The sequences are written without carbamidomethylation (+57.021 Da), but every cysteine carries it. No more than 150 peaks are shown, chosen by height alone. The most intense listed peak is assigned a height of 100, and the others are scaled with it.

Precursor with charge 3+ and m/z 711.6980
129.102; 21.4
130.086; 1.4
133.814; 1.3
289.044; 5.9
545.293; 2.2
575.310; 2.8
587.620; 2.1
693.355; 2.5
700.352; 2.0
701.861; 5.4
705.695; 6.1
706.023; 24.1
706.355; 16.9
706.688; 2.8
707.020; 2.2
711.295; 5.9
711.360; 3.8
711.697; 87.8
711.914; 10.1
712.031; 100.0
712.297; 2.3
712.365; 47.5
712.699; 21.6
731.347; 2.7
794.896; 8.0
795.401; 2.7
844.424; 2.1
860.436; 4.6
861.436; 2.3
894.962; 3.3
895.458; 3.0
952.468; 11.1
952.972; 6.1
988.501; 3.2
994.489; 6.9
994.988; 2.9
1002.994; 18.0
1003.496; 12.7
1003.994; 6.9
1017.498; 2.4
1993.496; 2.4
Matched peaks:
575.310 y5
860.436 y8
988.501 y9
701.861 y13^2+
794.896 y15^2+
844.424 y16^2+
894.962 y17^2+
952.468 y18^2+
1002.994 y19^2+
545.293 b5
731.347 b7
1017.498 b10
129.102 y1-H2O
130.086 y1-NH3
693.355 y13-NH3^2+
994.489 y19-NH3^2+
705.695 parent-H2O^3+
706.023 parent-NH3^3+
711.697 parent^3+
706.355 parent-NH3^3+ 13C
706.688 parent-NH3^3+ 13C2
707.020 parent-NH3^3+ 13C3
712.031 parent^3+ 13C
712.365 parent^3+ 13C2
712.699 parent^3+ 13C3
795.401 y15^2+ 13C
861.436 y8 13C
895.458 y17^2+ 13C
952.972 y18^2+ 13C
994.988 y19-NH3^2+ 13C
1003.496 y19^2+ 13C
1003.994 y19^2+ 13C2
Call: KTDTVAN[Deamidated]QGTKQEGVSNQVK
ID confidence: probable, 95%
Other candidates: nothing close
Modifications: deamidation on N7
Precursor mass error: +0.6 ppm
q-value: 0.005

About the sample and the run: The peptides come from proteins digested with trypsin. Recorded with HCD fragmentation (instrument: Orbitrap Fusion Lumos).